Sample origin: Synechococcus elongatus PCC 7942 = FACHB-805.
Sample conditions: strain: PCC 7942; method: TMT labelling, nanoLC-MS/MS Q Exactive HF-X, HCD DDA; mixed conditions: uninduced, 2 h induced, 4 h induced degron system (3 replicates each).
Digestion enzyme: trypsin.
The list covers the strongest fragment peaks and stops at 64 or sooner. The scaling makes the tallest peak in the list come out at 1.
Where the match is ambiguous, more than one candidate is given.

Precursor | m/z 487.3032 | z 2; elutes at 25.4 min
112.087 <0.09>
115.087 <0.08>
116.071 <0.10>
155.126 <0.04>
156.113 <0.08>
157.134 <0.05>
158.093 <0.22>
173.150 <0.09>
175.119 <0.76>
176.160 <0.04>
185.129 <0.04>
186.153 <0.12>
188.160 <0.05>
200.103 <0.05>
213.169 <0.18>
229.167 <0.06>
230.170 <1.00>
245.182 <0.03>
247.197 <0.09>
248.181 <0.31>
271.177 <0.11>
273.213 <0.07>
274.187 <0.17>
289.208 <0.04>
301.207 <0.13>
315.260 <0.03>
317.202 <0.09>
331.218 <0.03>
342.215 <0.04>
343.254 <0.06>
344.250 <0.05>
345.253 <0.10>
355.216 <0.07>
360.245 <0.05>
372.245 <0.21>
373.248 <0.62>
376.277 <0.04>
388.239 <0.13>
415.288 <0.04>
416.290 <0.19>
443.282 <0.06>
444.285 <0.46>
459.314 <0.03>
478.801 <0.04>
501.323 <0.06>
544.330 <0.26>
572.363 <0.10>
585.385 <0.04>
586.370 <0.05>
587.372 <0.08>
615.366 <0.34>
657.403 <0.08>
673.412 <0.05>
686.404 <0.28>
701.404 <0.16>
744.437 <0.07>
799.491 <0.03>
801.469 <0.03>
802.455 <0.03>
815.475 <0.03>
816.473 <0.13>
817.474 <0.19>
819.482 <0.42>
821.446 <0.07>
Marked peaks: 175.119 -> y1; 586.370 -> y6; 657.403 -> y7; 317.202 -> b1; 388.239 -> b2; 544.330 -> b4; 615.366 -> b5; 686.404 -> b6; 799.491 -> b7; 158.093 -> y1-NH3; 271.177 -> y2-NH3; 342.215 -> y3-NH3; 289.208 -> a1; 360.245 -> a2; 459.314 -> a3; 587.372 -> a5; 200.103 -> int(GAA); 112.087 -> immonium R-NH3; 230.170 -> intact tag
Call: [+229.1629]-SAVGAALR (0.99)
Intensity explained: 42%; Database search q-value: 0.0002; Neutral mass: 972.592 Da